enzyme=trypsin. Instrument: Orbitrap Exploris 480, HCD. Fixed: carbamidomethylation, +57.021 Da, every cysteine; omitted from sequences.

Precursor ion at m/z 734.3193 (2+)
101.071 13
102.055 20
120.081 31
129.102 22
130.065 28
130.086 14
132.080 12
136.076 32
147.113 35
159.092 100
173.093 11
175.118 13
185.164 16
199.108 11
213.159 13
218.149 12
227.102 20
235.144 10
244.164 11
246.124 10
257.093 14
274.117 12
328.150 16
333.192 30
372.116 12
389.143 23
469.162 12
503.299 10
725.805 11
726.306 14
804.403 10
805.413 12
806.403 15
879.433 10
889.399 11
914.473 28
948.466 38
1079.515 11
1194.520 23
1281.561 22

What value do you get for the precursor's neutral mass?
1466.624 Da, obtained as 2 × (m/z − 1.00728).

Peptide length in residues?
A total of 12 residues.

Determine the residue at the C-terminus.
Lysine (K)

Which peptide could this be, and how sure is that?
WSDMGSWDAVWK
Estimated confidence: 0.99
Other possibilities: none found

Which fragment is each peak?
- 129.102: y1-H2O+
- 130.086: y1-NH3+
- 147.113: y1+
- 159.092: imm. W
- 246.124: a2+
- 274.117: b2+
- 333.192: y2+
- 389.143: b3+
- 503.299: y4+
- 725.805: parent-NH3++
- 726.306: parent-NH3++ M+1
- 804.403: y6+
- 948.466: y8+
- 1079.515: y9+
- 1194.520: y10+
- 1281.561: y11+

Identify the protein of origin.
mannose-1-phosphate guanylyltransferase (RL3674, Q1MD16, Rhizobium johnstonii), residues 784 to 795 (shared; other genes: 14).